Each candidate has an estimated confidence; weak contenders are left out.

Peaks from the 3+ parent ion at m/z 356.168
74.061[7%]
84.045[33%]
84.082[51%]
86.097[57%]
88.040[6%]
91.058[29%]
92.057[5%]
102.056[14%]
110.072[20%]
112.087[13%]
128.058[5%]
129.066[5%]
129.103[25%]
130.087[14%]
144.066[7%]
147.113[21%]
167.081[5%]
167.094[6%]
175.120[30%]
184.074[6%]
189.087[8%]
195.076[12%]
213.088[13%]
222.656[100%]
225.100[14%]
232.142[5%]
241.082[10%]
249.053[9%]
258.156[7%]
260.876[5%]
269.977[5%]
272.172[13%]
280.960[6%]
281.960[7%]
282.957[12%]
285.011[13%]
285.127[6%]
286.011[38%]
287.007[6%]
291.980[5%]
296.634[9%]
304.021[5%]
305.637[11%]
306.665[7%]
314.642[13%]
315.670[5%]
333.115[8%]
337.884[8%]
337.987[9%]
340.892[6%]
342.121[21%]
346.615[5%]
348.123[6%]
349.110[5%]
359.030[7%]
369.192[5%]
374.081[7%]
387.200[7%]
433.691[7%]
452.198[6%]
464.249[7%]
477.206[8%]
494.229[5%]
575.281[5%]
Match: ISHQDHSDK
Chance of being right: 90%
Next best: none
Modifications: none; Formula: C43H67N15O17; Calculated mass: 1065.4839 Da; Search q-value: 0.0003; From protein: Citron Rho-interacting kinase (CIT, O14578); Neutral mass: 1065.482 Da; Order not shown by the fragments: H3-D8
Interpreted peaks:
74.061  y1^2+
84.045  imm. Q-17
84.082  imm. K-17
86.097  imm. L/I
88.040  imm. D
110.072  imm. H
129.103  y1-18
130.087  y1-17
147.113  y1
433.691  y7^2+
477.206  y8^2+

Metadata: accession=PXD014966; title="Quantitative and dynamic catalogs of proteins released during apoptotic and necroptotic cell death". The sample under study is from Homo sapiens. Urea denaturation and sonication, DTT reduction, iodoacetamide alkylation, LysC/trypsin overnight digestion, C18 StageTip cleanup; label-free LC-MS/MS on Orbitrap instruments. Experimental condition: time: 7 h; method: label-free. The peptides result from digestion with trypsin. Peptides were fragmented with HCD.